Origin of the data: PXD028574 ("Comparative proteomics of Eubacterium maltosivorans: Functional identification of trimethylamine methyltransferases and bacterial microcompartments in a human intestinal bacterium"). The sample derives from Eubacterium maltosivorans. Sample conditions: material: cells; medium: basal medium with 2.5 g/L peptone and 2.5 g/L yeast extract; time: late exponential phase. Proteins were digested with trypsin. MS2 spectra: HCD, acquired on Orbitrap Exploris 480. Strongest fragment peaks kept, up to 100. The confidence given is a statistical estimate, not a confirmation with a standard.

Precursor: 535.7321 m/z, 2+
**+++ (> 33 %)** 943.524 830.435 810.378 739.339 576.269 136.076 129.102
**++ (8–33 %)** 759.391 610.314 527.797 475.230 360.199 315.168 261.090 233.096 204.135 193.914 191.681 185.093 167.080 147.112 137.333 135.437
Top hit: EMAYTDQGR [very strong]
PTMs: none; Precursor error: -0.2 ppm; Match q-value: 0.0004; From protein: Translation initiation factor IF-3 (infC, A0A4P9C753); Protein's organism: Eubacterium maltosivorans; Residues whose order the peaks leave open: E1-M2, Q7-R9
Fragment assignments: [(136.08, "imm Y"), (233.10, "a2"), (261.09, "b2"), (360.20, "y3"), (475.23, "y4"), (576.27, "y5"), (739.34, "y6"), (810.38, "y7")]